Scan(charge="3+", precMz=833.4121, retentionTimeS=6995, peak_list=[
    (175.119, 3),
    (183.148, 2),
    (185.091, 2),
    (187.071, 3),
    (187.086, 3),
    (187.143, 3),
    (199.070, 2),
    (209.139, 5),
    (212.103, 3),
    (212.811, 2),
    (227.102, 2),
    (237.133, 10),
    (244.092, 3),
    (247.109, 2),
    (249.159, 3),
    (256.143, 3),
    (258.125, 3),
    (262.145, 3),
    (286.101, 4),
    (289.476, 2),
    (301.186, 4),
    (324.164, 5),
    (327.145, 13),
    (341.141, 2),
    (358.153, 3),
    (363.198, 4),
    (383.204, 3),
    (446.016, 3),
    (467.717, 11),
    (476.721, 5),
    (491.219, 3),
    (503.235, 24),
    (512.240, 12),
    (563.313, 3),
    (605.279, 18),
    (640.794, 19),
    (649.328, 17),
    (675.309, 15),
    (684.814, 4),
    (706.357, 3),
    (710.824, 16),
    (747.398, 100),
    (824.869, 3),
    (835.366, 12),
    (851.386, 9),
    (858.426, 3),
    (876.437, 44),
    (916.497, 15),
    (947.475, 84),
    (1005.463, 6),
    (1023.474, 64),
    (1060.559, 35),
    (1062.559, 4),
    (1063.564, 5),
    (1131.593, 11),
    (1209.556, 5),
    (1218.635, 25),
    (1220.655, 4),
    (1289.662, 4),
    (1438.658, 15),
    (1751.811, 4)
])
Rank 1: HVSPEVSDTAWASAIAEPSSLTSR, confident
Formula: C107H168N30O39
Theoretical neutral mass: 2497.2085 Da
Precursor error: +2.4 ppm
Explained intensity: 83%
Cleavages seen: 16 of 23
From protein: ADP-ribosylation factor GTPase-activating protein 3 (ARFGAP3, Q9NP61)
Organism: Homo sapiens
Precursor neutral mass: 2497.214 Da
Order not fixed by the main ion series: H1-V2, P4-V6, S7-D8, P18-S19, S20-L21, T22-S23
Peak annotations: y1 175.12; internal SP 185.09; a2 209.14; internal PE 227.10; b2 237.13; internal AW 258.13; b3 324.16; y3 363.20; b9-H2O++ 467.72; b9++ 476.72; b10-H2O++ 503.24; b10++ 512.24; y5 563.31; b11++ 605.28; b12++ 640.79; b6 649.33; b13-H2O++ 675.31; b14-H2O++ 710.82; y7 747.40; b8 851.39; y8-H2O 858.43; y8 876.44; y9 947.48; b10-H2O 1005.46; b10 1023.47; y10 1060.56; y11 1131.59; b11 1209.56; y12 1218.64; y13 1289.66; b14 1438.66; b17 1751.81

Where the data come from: The specimen is from Homo sapiens. Conditions of this sample: strain: K562; treatment: none (nuclear proteome); extract: nuclear extract, FASP digest; method: label-free, SAX fractionation; fraction: SAX pH 4. The peptide ions were fragmented by HCD.